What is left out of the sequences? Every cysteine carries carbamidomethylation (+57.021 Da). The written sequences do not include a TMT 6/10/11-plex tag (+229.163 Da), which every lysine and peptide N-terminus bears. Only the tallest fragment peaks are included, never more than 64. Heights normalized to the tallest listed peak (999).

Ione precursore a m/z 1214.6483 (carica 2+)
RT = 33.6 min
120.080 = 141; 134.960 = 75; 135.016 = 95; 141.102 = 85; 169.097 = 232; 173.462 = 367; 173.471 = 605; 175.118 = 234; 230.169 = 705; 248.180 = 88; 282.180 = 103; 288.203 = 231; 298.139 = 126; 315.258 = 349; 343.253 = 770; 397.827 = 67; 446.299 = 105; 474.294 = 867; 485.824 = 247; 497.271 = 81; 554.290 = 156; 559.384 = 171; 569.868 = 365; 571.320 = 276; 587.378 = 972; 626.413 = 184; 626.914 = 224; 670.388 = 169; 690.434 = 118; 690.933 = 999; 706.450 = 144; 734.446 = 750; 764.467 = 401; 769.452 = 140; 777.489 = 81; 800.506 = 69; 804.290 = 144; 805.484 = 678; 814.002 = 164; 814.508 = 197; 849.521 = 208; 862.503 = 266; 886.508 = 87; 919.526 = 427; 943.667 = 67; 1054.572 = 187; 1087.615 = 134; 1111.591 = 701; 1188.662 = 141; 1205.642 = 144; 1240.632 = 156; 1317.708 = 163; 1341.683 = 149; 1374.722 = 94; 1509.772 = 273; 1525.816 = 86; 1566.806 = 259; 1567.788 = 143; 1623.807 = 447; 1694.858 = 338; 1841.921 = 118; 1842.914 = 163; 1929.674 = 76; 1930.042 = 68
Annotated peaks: 175.118 y1 +R | 288.203 y2 +L | 571.320 y5 +GPE | 670.388 y6 +V | 769.452 y7 +V | 1054.572 y10 +PGM | 1111.591 y11 +G | 1240.632 y12 +E | 1341.683 y13 +T | 1509.772 y15 +PA | 1566.806 y16 +G | 1623.807 y17 +G | 1694.858 y18 +A | 1841.921 y19 +F | 343.253 b1 +I | 474.294 b2 +M | 587.378 b3 +L | 734.446 b4 +F | 805.484 b5 +A | 862.503 b6 +G | 919.526 b7 +G | 1087.615 b9 +PA | 1188.662 b10 +T | 1317.708 b11 +E | 1374.722 b12 +G | 497.271 y4-NH3 | 554.290 y5-NH3 | 315.258 a1 | 446.299 a2 | 559.384 a3 | 706.450 a4 | 777.489 a5 | 1205.642 p-H2O^2+ | 141.102 internal PA-CO | 169.097 internal PA | 120.080 immonium F | 230.169 intact tag | 1842.914 y19 M+1
ID: IMLFAGGPATEGPGMVVGPELR
Confidence in the match: 0.99
Monoisotopic mass: 2427.2857 Da
Precursor error: -1.5 ppm
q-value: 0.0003
Protein: Protein transport protein SEC23 (CTHT_0066370, G0SGH7)
Location: 289-310

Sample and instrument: The sample under study is from Thermochaetoides thermophila. Sample details: strain: CGMCC 3.17990; material: mycelium; medium: CCM medium; time: 3 days growth; temperature: 30, 50 and 55 °C mixed in one TMT set; fraction: 17. The proteins underwent trypsin digestion. MS/MS on Q Exactive Plus, fragmentation by HCD.